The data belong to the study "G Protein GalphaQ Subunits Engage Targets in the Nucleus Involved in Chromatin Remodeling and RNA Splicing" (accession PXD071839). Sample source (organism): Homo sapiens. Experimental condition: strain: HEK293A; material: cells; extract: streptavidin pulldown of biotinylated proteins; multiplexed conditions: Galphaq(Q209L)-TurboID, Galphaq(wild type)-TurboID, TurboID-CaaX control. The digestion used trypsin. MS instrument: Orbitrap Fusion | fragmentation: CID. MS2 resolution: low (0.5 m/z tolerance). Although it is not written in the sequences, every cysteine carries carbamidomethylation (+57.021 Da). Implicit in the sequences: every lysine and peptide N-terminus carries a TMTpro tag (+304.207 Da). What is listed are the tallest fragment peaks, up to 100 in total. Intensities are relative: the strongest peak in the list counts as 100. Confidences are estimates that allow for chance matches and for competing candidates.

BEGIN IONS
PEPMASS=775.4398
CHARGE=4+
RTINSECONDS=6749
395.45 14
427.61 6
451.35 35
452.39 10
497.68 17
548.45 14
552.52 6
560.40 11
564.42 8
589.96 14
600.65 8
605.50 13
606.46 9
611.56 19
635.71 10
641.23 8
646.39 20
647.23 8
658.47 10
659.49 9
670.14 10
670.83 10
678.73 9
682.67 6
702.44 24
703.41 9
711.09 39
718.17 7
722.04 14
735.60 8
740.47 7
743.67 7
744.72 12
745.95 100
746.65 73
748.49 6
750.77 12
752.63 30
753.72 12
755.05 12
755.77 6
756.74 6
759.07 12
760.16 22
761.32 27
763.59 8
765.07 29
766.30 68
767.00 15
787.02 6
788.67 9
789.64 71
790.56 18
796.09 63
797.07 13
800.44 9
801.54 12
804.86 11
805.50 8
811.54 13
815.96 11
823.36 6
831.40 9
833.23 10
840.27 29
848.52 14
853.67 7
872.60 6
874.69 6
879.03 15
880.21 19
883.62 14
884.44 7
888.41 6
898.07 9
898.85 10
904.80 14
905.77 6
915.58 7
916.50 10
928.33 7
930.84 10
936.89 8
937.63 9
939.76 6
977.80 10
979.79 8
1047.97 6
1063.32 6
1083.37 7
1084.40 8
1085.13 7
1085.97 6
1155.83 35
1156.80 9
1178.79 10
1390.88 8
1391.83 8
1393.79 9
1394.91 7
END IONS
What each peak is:
- 395.45: y4++
- 451.35: y1
- 452.39: y1 13C
- 564.42: y2
- 611.56: y5++
- 711.09: b10++
- 735.60: b4
- 745.95: y8++
- 752.63: b11-H2O++
- 761.32: b11++
- 789.64: y4
- 790.56: y4 13C
- 796.09: b12-H2O++
- 804.86: b12++
- 840.27: y10++
- 848.52: b5
- 853.67: b13++
- 898.85: y19+++
- 904.80: y11++
- 939.76: b15++
- 1155.83: b16++
- 1178.79: b8
- 1393.79: y7
- 1394.91: y7 13C
Peptide: TEAELSQDLETSPTAKPQIK
Est. probability: 0.99
Mods: only the fixed ones
Error: -0.9 ppm
Bonds covered: 13 of 19
Protein: Centrosome-associated protein 350 (CEP350, Q5VT06)
Protein positions: 2104-2123
Precursor neutral mass: 3097.730 Da
Residues the ladder does not order: E2-E4, S6-D8, T14-A15, P17-Q18